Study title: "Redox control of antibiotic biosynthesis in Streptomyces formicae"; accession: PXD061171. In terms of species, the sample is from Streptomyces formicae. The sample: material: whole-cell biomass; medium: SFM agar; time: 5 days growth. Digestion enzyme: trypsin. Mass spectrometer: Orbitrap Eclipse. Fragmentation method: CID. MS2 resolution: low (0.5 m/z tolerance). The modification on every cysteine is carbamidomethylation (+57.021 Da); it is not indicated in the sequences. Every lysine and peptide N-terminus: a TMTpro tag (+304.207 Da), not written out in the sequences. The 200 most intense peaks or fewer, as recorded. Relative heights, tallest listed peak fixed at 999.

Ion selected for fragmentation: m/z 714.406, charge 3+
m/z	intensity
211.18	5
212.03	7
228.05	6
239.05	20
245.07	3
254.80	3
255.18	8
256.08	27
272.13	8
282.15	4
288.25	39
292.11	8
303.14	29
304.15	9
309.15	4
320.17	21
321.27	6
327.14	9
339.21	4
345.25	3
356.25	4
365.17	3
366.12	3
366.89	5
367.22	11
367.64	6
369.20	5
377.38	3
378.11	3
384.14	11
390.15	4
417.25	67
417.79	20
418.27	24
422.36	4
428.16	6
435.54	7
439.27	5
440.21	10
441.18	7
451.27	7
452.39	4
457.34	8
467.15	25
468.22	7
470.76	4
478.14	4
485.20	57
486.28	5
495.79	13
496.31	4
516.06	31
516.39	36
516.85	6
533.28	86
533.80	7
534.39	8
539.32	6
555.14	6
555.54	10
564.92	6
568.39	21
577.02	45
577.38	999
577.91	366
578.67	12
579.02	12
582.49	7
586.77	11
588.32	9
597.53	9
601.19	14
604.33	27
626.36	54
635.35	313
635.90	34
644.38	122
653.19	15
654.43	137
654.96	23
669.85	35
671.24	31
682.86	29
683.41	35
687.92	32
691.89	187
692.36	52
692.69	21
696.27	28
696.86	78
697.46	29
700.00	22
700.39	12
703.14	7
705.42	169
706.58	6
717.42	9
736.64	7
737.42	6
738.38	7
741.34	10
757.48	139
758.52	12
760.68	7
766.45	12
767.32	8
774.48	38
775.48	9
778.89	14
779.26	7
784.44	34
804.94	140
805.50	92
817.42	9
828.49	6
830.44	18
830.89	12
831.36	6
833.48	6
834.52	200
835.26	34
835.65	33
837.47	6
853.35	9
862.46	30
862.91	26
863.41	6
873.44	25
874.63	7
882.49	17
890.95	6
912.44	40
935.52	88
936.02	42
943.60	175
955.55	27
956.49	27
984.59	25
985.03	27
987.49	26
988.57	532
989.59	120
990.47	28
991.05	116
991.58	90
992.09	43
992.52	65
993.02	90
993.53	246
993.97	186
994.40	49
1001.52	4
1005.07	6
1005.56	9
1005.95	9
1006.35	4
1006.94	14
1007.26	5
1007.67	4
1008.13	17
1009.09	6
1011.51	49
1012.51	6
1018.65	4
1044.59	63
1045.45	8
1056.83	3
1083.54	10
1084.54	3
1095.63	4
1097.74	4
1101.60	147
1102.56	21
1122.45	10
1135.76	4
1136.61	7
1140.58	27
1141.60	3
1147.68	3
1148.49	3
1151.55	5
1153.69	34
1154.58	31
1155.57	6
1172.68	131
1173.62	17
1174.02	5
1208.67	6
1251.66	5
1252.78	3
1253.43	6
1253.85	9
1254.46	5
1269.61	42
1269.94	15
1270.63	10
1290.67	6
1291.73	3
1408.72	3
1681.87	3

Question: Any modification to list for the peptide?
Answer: No, nothing to report.

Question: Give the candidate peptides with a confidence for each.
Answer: {"LDALGVDYRPPTGPLPR": "99%"}

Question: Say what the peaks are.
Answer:
834.52,y8
1153.69,y10
577.38,y10^2
804.94,y15^2
862.46,y16^2
533.28,b2
604.33,b3
774.48,b5
873.44,b6
988.57,b7
654.43,b9^2
935.52,b15^2
757.48,b5-NH3
758.52,b5-NH3 iso1
775.48,b5 iso1
874.63,b6 iso1
989.59,b7 iso1
1154.58,y10 iso1

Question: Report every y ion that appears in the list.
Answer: y8, y10, y15 and y16.